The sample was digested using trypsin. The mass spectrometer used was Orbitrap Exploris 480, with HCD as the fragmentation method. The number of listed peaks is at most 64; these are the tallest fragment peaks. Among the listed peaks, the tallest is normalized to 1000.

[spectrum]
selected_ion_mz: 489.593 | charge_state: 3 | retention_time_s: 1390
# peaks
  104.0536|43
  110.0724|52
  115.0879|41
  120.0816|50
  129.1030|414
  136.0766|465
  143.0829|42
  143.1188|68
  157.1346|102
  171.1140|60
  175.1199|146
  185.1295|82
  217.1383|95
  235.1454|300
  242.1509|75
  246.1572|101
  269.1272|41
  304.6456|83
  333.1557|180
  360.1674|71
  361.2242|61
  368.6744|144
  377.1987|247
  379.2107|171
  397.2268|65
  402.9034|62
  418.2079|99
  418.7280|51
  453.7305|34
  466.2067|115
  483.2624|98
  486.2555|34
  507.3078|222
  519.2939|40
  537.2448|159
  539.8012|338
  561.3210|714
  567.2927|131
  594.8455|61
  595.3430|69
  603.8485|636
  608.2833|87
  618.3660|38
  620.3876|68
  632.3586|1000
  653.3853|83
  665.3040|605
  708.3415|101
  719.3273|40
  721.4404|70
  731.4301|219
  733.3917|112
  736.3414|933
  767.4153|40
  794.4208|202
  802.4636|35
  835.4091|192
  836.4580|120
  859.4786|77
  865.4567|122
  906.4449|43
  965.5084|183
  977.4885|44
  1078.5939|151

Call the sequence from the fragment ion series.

Neutral mass 1465.757 Da (precursor m/z 489.593, 3+).

y series, C-terminal residue first, counted from water plus a proton (19.018):
y1 175.1199: +156.1021 = R
y2 246.1572: +71.0373 = A
y3 377.1987: +131.0415 = M
y5 561.3210: +184.1223 = a gap (could be A + L/I, in either order)
y6 632.3586: +71.0376 = A
y7 731.4301: +99.0715 = V
y8 802.4636: +71.0335 = A
y9 859.4786: +57.0150 = G
From the final y ion to the full peptide (MH+): 607.29 = a gap, left open

The b-ion series, read from the N-terminus, with a start of 1.007 (one proton):
b ion 466.2067: +465.1994 = a gap, left open
b ion 537.2448: +71.0381 = A
b ion 608.2833: +71.0385 = A
b ion 665.3040: +57.0207 = G
b ion 736.3414: +71.0374 = A
b ion 835.4091: +99.0677 = V
b ion 906.4449: +71.0358 = A
b ion 977.4885: +71.0436 = A

From b 977.4885, y 377.1987 and the neutral mass: 113.08 = L/I

From these steps alone: (465.1994 Da)AAGAVAALMAR. L stands for leucine or isoleucine, which have the same mass.

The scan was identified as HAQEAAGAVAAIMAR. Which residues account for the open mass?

Gap 465.1994 -> HAQE (465.197)
Peptide mass: 1465.746 Da (calculated).

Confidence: 0.99
Fragment assignments: 104.05 = immonium M; 110.07 = immonium H; 115.09 = internal AA-CO; 143.08 = internal AA; 143.12 = internal AV-CO; 157.13 = internal AI-CO; 171.11 = internal AV; 175.12 = y1; 185.13 = internal AI; 242.15 = internal AVA; 246.16 = y2; 269.13 = b5 2+; 304.65 = b6 2+; 333.16 = b7 2+; 368.67 = b8 2+; 377.20 = y3; 418.21 = b9 2+; 453.73 = b10 2+; 466.21 = b4; 537.24 = b5; 561.32 = y5; 608.28 = b6; 632.36 = y6; 665.30 = b7; 708.34 = a8; 731.43 = y7; 736.34 = b8; 802.46 = y8; 835.41 = b9; 859.48 = y9; 906.44 = b10; 977.49 = b11
Further peaks fit a co-eluting peptide: YVKLEDTIKGFR (3+, m/z 490.28): 379.21 = y3; 507.31 = y4; 620.39 = y5; 721.44 = y6; 965.51 = y8; 1078.59 = y9